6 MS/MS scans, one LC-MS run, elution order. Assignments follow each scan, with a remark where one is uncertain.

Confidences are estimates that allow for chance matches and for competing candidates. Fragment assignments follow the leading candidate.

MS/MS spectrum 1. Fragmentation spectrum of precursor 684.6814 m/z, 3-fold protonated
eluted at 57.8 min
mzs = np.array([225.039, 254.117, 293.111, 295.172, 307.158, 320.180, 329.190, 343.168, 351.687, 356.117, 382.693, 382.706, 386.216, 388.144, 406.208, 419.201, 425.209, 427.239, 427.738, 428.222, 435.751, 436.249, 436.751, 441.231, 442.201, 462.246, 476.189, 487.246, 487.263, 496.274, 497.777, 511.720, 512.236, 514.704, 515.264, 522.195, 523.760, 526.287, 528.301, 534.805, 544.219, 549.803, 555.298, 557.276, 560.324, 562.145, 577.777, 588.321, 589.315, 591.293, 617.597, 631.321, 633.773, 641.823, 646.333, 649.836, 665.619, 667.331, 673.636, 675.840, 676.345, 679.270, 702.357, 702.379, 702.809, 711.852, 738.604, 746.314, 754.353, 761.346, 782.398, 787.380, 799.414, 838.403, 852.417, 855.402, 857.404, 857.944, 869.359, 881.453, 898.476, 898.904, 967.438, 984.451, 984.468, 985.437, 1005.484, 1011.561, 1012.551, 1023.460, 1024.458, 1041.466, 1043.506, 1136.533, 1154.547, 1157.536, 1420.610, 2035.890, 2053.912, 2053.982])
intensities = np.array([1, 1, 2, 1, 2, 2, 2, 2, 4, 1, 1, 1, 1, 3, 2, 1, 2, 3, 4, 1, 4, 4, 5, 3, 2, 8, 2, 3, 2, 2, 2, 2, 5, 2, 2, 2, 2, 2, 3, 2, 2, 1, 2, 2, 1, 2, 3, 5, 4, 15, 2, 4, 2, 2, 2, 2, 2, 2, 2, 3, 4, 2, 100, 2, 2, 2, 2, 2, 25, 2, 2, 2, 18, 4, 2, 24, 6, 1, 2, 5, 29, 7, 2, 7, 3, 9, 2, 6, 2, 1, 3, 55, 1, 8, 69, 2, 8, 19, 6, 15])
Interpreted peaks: {"462.246": "y3 +C[+71.0371]IR", "591.293": "y4 +E", "754.353": "y5 +Y", "855.402": "y6 +T", "984.451": "y7 +E", "1041.466": "y8 +G", "1154.547": "y9 +L", "577.777": "y9^2", "675.840": "y11^2 +PV", "588.321": "b6", "702.357": "b7 +N", "351.687": "b7^2", "799.414": "b8 +P", "898.476": "b9 +V", "1011.561": "b10 +L", "534.805": "b11^2 +G", "649.836": "b13^2 +ET", "419.201": "y6-H2O^2", "1023.460": "y8-H2O", "1024.458": "y8-NH3", "512.236": "y8-H2O^2", "1136.533": "y9-H2O", "667.331": "y11-NH3^2", "343.168": "b7-NH3^2", "881.453": "b9-NH3", "441.231": "b9-NH3^2", "497.777": "b10-NH3^2", "526.287": "b11-NH3^2", "787.380": "b15-NH3^2", "293.111": "YE internal", "487.263": "KPFN internal", "496.274": "PVLGE internal", "676.345": "y11^2 M+1"}
Candidate sequences:
* AGSKPFNPVLGETYEC[+71.0371]IR, probability 99%
Precursor error: +3.8 ppm; Explained intensity: 68%; Bond coverage: 10 of 17; Order not fixed by the main ion series: A1-F6, C16-R18

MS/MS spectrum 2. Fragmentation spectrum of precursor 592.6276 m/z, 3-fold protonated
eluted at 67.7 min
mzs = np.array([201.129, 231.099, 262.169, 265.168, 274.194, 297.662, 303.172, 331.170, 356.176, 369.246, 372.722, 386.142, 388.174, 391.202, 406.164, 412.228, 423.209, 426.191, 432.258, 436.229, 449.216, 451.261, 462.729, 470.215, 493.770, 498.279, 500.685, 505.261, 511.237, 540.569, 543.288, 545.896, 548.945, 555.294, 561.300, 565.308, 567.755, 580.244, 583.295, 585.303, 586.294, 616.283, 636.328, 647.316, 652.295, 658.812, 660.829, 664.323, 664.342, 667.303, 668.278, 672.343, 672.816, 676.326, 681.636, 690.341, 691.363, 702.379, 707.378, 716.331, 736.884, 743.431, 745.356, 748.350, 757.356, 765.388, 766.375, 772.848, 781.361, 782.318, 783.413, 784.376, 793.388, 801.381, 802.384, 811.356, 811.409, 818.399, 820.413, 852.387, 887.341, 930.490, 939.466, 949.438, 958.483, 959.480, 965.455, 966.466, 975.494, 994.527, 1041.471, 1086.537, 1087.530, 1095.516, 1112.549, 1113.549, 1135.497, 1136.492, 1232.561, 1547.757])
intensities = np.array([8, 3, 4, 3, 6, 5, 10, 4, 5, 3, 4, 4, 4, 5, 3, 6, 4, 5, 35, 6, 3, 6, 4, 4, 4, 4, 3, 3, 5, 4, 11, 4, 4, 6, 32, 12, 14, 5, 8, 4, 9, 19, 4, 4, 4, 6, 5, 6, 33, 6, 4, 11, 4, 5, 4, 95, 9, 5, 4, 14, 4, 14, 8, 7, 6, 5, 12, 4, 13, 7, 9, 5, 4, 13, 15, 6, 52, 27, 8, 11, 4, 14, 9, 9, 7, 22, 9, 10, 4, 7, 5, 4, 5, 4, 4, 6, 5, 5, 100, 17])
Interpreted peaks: {"432.258": "y4", "561.300": "y5 +E", "690.341": "y6 +E", "818.399": "y7 +Q", "965.455": "y8 +F", "1112.549": "y9 +F", "660.829": "y11^2 +HA", "1547.757": "y13 +LN", "664.342": "b6", "811.409": "b7 +F", "958.483": "b8 +F", "1086.537": "b9 +Q", "672.816": "b11^2 +EE", "801.381": "b14^2 +TGV", "543.288": "y5-H2O", "672.343": "y6-H2O", "1095.516": "y9-NH3", "583.295": "y10-H2O^2", "765.388": "y13-H2O^2", "647.316": "b6-NH3", "793.388": "b7-H2O", "783.413": "a7", "930.490": "a8", "436.229": "LNHA internal", "470.215": "NHAF internal", "966.466": "y8 M+1"}
Candidate sequences:
* DLLNHAFFQEETGVR, probability 99%
Precursor error: -1.6 ppm; Explained intensity: 43%; Bond coverage: 9 of 14; Protein: Serine/threonine-protein kinase WNK1 (WNK1, Q9H4A3); Order not fixed by the main ion series: D1-L2, L3-N4, H5-A6, T12-V14

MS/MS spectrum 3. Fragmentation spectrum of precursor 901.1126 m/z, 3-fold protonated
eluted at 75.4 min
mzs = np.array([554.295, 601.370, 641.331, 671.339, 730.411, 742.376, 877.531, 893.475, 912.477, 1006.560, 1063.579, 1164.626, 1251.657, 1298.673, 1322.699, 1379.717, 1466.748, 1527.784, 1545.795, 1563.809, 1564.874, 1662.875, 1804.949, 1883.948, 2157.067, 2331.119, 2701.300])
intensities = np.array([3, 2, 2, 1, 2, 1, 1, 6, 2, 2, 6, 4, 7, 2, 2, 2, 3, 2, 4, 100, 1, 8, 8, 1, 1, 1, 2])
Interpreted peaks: {"877.531": "y9", "1063.579": "y11 +AD", "1883.948": "y18", "2157.067": "y20 +C[+71.0371]V", "2331.119": "y21 +C[+71.0371]", "2701.300": "p"}
Candidate sequences:
* AALDC[+71.0371]C[+71.0371]VVDVQEYSADPHAIAGALK, probability 60%

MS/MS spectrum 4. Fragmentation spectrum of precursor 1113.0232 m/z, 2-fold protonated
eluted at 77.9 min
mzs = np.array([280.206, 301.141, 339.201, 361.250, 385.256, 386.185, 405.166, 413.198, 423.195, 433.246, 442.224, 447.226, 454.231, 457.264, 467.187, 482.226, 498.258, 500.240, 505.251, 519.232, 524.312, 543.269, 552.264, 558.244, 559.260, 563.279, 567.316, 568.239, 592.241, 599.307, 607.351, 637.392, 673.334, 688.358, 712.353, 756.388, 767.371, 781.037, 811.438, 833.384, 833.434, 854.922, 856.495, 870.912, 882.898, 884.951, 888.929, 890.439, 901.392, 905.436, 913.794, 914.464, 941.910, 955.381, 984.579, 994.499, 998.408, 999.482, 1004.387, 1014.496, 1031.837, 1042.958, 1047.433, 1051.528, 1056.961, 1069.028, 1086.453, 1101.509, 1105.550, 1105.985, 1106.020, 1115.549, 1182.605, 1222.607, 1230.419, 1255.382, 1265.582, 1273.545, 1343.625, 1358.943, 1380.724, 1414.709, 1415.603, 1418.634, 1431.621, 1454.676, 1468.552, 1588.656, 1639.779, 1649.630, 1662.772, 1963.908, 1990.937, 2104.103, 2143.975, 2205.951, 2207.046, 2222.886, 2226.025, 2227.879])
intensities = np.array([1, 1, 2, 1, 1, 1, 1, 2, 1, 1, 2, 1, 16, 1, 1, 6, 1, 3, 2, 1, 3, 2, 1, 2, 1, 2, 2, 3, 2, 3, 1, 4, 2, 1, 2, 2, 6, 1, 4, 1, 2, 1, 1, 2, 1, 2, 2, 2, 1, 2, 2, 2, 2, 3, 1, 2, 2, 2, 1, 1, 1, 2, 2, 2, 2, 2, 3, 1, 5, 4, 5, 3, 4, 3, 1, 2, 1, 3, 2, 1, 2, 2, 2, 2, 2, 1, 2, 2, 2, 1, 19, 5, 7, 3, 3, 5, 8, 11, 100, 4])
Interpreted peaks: {"361.250": "y3 +LTK", "524.312": "y4 +Y", "637.392": "y5 +L", "811.438": "y6 +C[+71.0371]", "1380.724": "y11", "1639.779": "y14 +GDS", "870.912": "y15^2 +T", "1990.937": "y17 +SY", "1588.656": "b14", "467.187": "b4-H2O", "568.239": "b5-H2O", "955.381": "b9-H2O"}
Candidate sequences:
* SFSYTGDSQAQELC[+71.0371]LYLTK, probability 90%
Precursor error: -1.8 ppm; Explained intensity: 9%; Bond coverage: 8 of 18; Protein: Gamma-tubulin complex component 2 (TUBGCP2, Q9BSJ2); Order not fixed by the main ion series: S1-F2, S3-Y4, G6-S8, Q9-L13, L17-K19

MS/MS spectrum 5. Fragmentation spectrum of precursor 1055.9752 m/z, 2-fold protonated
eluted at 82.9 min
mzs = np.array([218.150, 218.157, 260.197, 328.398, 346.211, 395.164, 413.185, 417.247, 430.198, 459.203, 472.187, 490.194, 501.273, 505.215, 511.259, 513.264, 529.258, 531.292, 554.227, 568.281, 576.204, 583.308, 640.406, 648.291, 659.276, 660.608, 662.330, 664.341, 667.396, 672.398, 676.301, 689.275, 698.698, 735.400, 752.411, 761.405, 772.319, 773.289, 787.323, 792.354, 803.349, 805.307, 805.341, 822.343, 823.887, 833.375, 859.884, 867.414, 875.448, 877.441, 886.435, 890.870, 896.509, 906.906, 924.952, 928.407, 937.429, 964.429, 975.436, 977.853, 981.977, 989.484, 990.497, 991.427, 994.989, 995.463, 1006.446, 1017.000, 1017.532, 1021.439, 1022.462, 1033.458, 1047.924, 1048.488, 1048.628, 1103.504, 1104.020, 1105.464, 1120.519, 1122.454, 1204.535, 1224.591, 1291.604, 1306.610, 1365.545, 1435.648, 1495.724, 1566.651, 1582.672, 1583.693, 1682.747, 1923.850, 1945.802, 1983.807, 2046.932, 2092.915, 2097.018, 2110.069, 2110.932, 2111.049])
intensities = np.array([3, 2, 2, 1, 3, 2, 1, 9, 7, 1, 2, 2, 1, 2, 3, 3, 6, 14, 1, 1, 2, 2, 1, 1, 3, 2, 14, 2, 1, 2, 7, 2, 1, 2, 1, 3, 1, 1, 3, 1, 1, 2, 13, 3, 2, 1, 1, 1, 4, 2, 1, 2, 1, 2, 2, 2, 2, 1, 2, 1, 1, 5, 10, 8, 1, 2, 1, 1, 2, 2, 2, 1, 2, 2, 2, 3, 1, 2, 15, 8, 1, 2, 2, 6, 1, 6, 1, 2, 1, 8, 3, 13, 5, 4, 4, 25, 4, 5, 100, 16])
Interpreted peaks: {"218.150": "y2 +AK", "346.211": "y3 +Q", "417.247": "y4 +A", "531.292": "y5 +N", "662.330": "y6 +M", "761.405": "y7 +V", "875.448": "y8 +N", "989.484": "y9 +N", "1120.519": "y10 +M", "1306.610": "y11 +W", "1435.648": "y12 +E", "1582.672": "y13 +M[+15.9949]", "430.198": "b4", "529.258": "b5 +V", "676.301": "b6 +M[+15.9949]", "805.341": "b7 +E", "991.427": "b8 +W", "1122.454": "b9 +M", "1103.504": "y10-NH3", "511.259": "b5-H2O", "659.276": "b6-NH3", "787.323": "b7-H2O", "2110.932": "p", "459.203": "MNNV internal", "490.194": "NEVM[+15.9949] internal"}
Candidate sequences:
* SVNEVM[+15.9949]EWMNNVMNAQAK, probability 99%
Precursor error: +3.6 ppm; Explained intensity: 55%; Bond coverage: 13 of 17; Protein: Heat shock protein 105 kDa (HSPH1, Q92598); Order not fixed by the main ion series: S1-E4, A17-K18

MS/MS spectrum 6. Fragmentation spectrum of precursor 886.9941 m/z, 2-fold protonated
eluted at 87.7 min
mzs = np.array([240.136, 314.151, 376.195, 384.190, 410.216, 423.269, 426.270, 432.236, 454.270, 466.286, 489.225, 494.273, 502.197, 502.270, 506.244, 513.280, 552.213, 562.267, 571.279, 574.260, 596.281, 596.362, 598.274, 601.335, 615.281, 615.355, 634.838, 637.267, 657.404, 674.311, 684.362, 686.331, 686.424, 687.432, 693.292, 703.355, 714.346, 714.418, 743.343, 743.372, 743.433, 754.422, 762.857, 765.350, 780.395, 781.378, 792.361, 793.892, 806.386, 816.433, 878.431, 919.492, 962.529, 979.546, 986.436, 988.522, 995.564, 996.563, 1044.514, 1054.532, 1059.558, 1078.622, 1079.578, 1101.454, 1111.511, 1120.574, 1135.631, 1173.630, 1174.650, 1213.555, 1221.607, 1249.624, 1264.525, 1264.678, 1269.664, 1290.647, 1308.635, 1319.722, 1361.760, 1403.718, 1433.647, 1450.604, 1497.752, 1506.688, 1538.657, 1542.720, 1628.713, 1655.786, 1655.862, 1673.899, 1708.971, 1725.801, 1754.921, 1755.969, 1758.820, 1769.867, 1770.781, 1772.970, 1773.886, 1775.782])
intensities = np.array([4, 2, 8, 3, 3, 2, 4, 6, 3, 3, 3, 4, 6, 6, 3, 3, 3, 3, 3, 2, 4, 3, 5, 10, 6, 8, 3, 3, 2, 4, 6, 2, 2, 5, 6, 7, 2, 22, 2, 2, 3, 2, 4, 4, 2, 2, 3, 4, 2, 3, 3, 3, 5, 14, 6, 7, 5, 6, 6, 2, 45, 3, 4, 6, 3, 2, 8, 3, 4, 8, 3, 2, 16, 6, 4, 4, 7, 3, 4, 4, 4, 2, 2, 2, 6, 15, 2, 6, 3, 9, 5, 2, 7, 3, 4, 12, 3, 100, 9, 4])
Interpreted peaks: {"657.404": "y7", "1059.558": "y11", "1319.722": "y13 +FI", "1673.899": "y17", "454.270": "b5", "601.335": "b6 +F", "714.418": "b7 +I", "995.564": "y11-CH4SO", "426.270": "a5", "686.424": "a7", "1772.970": "p", "996.563": "y11-CH4SO M+1"}
Candidate sequences:
* VPSGLFIPSM[+15.9949]AIGAIAGR, probability 90%
Precursor error: +4.6 ppm; Explained intensity: 35%; Bond coverage: 5 of 17; Protein: H(+)/Cl(-) exchange transporter 3 (CLCN3, P51790); Order not fixed by the main ion series: P2-L5, P8-A11, I12-R18

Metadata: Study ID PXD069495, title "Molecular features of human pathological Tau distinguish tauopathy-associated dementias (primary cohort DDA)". Organism: Homo sapiens. Sample details: material: cerebral cortex; clinical group: chronic traumatic encephalopathy; extract: sarkosyl-insoluble fraction. Peptides were generated by digestion with trypsin. Instrument for these spectra: timsTOF Pro.